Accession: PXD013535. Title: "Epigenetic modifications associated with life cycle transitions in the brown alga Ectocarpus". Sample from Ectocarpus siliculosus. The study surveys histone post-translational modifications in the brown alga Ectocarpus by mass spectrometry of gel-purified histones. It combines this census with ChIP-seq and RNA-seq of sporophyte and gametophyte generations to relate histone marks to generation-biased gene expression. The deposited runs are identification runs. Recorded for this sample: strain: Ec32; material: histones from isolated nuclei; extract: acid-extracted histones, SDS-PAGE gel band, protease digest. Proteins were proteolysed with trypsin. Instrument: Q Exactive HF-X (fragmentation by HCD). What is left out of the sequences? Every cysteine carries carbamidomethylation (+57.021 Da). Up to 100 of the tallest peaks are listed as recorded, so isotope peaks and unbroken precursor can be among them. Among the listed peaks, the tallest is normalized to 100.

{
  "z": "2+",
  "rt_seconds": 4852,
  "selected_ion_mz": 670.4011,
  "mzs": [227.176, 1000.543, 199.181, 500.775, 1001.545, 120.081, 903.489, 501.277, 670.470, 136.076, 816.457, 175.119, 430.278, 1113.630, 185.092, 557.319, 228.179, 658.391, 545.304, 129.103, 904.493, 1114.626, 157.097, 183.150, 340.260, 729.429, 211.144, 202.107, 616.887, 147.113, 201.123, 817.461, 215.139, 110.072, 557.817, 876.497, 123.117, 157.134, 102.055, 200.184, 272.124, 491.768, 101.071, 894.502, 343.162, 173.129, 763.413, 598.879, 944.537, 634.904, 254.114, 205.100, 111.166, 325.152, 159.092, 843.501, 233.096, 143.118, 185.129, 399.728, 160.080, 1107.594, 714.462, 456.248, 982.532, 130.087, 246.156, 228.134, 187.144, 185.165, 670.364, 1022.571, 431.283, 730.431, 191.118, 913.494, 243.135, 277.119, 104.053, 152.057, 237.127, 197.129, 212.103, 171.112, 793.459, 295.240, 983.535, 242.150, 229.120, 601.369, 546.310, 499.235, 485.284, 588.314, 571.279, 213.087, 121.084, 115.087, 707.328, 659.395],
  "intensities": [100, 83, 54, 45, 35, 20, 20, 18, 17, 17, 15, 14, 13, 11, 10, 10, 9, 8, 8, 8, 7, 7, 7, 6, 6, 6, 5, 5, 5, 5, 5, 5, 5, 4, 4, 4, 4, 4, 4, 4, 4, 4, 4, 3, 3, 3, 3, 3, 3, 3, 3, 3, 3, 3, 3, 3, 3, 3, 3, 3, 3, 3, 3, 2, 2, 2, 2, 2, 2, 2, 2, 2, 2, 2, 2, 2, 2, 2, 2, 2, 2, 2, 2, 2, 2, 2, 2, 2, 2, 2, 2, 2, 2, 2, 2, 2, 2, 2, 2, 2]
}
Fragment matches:
m/z 175.119: y1
m/z 246.156: y2
m/z 430.278: y4
m/z 545.304: y5
m/z 658.391: y6
m/z 729.429: y7
m/z 816.457: y8
m/z 903.489: y9
m/z 1000.543: y10
m/z 500.775: y10^2
m/z 1113.630: y11
m/z 557.319: y11^2
m/z 227.176: b2
m/z 340.260: b3
m/z 399.728: y8-H2O^2
m/z 982.532: y10-H2O
m/z 491.768: y10-H2O^2
m/z 199.181: a2
m/z 157.097: internal-PS-CO
m/z 157.134: internal-AL-CO
m/z 183.150: internal-LP-CO
m/z 185.092: internal-PS
m/z 185.129: internal-AL
m/z 201.123: internal-LD-CO
m/z 211.144: internal-LP
m/z 229.120: internal-LD
m/z 254.114: internal-PSS-H2O
m/z 272.124: internal-PSS
m/z 343.162: internal-PSSA
m/z 456.248: internal-PSSAL
m/z 200.184: a2 13C
m/z 228.179: b2 13C
m/z 431.283: y4 13C
m/z 501.277: y10^2 13C
m/z 546.310: y5 13C
m/z 557.817: y11^2 13C
m/z 659.395: y6 13C
m/z 730.431: y7 13C
m/z 817.461: y8 13C
m/z 904.493: y9 13C
m/z 983.535: y10-H2O 13C
m/z 1001.545: y10 13C
m/z 1114.626: y11 13C
Best hit: ILLPSSALDALAR
Chance of being right: 0.99
Other possibilities: none in contention
Precursor mass error: +0.4 ppm
Explained intensity: 73%
Cleavages seen: 10 of 12
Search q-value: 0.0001
Protein match: Uncharacterized protein (Esi_0009_0093, D8LTQ5)
Order not shown by the fragments: A10-L11
Another precursor seems to contribute: NGIHILDLIQTTEFLKR, 3+, precursor 671.05. Ions: b7 763.413, y6 793.459, b8 876.497, y7 894.502, y8 1022.571